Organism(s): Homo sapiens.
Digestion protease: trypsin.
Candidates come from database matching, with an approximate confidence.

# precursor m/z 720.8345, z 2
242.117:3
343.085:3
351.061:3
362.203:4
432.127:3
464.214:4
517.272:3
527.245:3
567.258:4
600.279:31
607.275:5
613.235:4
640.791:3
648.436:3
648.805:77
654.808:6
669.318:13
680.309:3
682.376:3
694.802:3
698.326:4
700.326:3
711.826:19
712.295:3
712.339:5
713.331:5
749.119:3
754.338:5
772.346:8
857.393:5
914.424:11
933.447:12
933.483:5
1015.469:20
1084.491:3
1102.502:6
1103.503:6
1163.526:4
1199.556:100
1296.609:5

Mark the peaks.
- 362.203: y3
- 669.318: y6
- 857.393: y8
- 914.424: y9
- 1015.469: y10
- 1102.502: y11
- 1199.556: y12
- 600.279: y12^2
- 1296.609: y13
- 648.805: y13^2
- 242.117: b2
- 527.245: b5
- 772.346: b8
- 1084.491: y11-H2O
- 754.338: b8-H2O
- 711.826: prec-H2O^2
- 1103.503: y11+i

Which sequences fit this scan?
[+57.0215]-SPPSTGSTYGSSQK
Match confidence: very likely, 85%
Alternatives: nothing close

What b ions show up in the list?
b2, b5 and b8.

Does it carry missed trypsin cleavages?
Missed cleavages: none.

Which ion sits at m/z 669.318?
For m/z 669.318, the assignment is y6: the last 6 residues (YGSSQK), charge 1+.

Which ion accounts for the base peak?
Assignment for m/z 1199.556: y12, i.e. the last 12 residues (PSTGSTYGSSQK), charge 1+.